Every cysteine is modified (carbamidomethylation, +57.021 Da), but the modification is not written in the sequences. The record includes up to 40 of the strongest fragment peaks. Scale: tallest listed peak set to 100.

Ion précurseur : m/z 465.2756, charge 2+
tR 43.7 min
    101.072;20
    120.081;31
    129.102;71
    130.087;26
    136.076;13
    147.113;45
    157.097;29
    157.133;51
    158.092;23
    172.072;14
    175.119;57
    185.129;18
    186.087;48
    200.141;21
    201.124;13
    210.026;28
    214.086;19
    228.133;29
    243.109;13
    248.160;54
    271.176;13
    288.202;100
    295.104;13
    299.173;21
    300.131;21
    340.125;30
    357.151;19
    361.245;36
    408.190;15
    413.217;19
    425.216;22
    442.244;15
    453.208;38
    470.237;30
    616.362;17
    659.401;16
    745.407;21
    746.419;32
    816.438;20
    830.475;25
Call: VGNANIITK [99%]
Molecular formula: C40H72N12O13
Calculated mass: 928.5342 Da
Precursor error: +2.7 ppm
Explained intensity: 34%
Cleavages seen: 6 of 8
Residues whose order the peaks leave open: A4-I6
Identified fragments: 129.102: a2 | 130.087: y1-NH3 | 147.113: y1 | 157.097: b2 | 243.109: internal GNA | 248.160: y2 | 299.173: internal ANI | 300.131: internal NAN | 357.151: internal GNAN | 361.245: y3 | 413.217: internal NANI | 659.401: y6 | 830.475: y8

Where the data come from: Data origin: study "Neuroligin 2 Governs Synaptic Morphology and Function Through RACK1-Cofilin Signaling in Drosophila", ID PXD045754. Taxon: Drosophila melanogaster. enzyme=trypsin. Instrument = Q Exactive; fragmentation = HCD.